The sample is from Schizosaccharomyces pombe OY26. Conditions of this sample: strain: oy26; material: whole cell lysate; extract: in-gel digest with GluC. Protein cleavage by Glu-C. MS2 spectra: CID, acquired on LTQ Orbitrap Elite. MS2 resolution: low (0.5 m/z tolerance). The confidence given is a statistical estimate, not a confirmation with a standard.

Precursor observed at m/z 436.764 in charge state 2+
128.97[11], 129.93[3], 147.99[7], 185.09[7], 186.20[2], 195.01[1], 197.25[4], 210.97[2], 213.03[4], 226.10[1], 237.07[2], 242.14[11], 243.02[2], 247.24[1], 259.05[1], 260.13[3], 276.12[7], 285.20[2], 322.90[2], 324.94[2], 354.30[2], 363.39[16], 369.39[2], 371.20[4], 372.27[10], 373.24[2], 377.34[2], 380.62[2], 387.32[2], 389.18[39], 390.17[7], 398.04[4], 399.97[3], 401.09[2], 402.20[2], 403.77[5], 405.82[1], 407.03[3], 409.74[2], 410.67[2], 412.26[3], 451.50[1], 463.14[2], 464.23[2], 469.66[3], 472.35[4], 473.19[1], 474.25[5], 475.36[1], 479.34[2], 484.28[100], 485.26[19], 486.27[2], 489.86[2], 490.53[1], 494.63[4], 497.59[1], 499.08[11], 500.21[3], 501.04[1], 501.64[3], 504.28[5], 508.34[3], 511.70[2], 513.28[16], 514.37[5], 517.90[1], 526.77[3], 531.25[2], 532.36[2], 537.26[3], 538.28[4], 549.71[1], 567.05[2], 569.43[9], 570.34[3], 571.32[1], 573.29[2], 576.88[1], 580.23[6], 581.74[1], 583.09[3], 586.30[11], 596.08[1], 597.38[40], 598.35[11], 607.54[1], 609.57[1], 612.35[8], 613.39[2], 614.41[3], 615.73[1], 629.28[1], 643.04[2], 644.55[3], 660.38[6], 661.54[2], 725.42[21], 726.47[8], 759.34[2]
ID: IVRDIKE, very high, 99%
Molecular formula: C38H69N11O12
Monoisotopic mass: 871.5127 Da
Intensity explained: 55%
Backbone bonds with an ion: 6 of 6
Source protein: Actin (act1, P10989)
Protein positions: 208-214
Observed mass: 871.513 Da
Order not fixed by the main ion series: none
Assignments: 147.99 is y1; 276.12 is y2; 389.18 is y3; 504.28 is y4; 660.38 is y5; 759.34 is y6; 484.28 is b4; 597.38 is b5; 725.42 is b6; 363.39 is b6 2+; 372.27 is y3-NH3; 185.09 is a2; 373.24 is y3-NH3 M+1; 390.17 is y3 M+1; 485.26 is b4 M+1; 598.35 is b5 M+1; 661.54 is y5 M+1; 726.47 is b6 M+1